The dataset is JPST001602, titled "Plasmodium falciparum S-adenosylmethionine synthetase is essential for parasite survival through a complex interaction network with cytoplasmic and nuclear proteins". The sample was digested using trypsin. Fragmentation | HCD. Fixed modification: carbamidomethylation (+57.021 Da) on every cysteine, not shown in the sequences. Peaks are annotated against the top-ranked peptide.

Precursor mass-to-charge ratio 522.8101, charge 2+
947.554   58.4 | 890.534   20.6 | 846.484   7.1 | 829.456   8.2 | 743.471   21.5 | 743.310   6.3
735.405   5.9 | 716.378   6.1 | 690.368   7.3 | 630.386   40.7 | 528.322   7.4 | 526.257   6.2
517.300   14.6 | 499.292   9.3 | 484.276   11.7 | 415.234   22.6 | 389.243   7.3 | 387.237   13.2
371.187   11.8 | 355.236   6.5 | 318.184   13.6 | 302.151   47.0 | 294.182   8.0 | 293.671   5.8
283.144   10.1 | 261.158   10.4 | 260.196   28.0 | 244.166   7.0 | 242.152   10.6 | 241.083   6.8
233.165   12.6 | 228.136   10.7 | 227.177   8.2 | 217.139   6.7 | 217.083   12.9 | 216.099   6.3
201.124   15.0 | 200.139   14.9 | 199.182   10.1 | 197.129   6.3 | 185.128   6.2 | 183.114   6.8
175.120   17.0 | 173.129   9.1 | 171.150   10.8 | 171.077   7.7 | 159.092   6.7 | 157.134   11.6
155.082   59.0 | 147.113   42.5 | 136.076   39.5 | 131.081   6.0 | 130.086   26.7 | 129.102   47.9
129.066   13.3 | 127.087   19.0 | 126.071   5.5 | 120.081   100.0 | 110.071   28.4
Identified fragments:
- 147.113: y1 +K
- 260.196: y2 +L
- 389.243: y3 +E
- 517.300: y4 +Q
- 630.386: y5 +I
- 743.471: y6 +I
- 890.534: y7 +F
- 947.554: y8 +G
- 155.082: b2 +PG
- 302.151: b3 +F
- 415.234: b4 +I
- 528.322: b5 +I
- 129.102: y1-H2O
- 130.086: y1-NH3
- 499.292: y4-H2O
- 127.087: a2
- 387.237: a4
- 199.182: int. II-CO
- 227.177: int. II
- 233.165: int. FI-CO
- 242.152: int. IQ
- 261.158: int. FI
- 318.184: int. GFI
- 355.236: int. IIQ
- 484.276: int. IIQE
- 120.081: immonium F
Putative peptide: PGFIIQELK
Confidence in the match: 0.99
Modified residues: none | Theoretical neutral mass: 1043.6015 Da | Explained intensity: 66% | Bonds covered: 8 of 8 | Neutral mass: 1043.606 Da